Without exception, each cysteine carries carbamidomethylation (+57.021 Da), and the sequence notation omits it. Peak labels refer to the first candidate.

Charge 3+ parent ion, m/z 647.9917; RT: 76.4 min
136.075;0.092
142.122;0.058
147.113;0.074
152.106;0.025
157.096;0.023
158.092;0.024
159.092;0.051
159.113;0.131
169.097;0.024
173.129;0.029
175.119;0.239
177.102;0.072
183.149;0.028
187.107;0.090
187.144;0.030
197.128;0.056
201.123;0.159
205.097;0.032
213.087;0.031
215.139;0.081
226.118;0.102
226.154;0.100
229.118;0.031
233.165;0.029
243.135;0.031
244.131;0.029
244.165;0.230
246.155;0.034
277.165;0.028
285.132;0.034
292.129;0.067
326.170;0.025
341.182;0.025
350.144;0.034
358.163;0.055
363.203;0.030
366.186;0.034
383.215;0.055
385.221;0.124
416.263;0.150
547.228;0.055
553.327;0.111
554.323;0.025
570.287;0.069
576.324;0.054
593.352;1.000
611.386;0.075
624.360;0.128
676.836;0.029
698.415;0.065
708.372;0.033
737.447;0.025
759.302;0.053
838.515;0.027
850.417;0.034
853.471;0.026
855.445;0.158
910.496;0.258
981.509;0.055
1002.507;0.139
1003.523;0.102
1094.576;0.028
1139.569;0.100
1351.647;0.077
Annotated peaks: 159.113 (a2+) | 169.097 (b2-H2O+) | 173.129 (int LS-CO) | 177.102 (int GF-CO) | 187.107 (b2+) | 201.123 (int LS) | 205.097 (int GF) | 213.087 (int PD) | 226.118 (b3-H2O+) | 244.131 (b3+) | 246.155 (y2+) | 285.132 (int HF) | 292.129 (int SGF) | 326.170 (int DPL) | 350.144 (int PDH) | 366.186 (y3-NH3+) | 383.215 (y3+) | 547.228 (int DHFF) | 570.287 (y9++) | 576.324 (y5-NH3+) | 593.352 (y5+) | 708.372 (y6+) | 759.302 (int PDHFFD) | 855.445 (y7+) | 1002.507 (y8+) | 1139.569 (y9+) | 1351.647 (y11+)
Assignment: VSGFLSPDHFFDPLHGR[+14.0157], tentative
Neutral mass: 1940.953 Da

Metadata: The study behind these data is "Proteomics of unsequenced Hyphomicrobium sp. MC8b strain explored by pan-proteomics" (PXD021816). The sample material stems from Hyphomicrobium sp. MC8b. Experimental condition: strain: MC8b; material: cells; medium: mineral minimal medium; time: exponential phase; genome: PRJEB40967. The proteins were cleaved with trypsin. Tandem mass spectra were obtained on Q Exactive HF.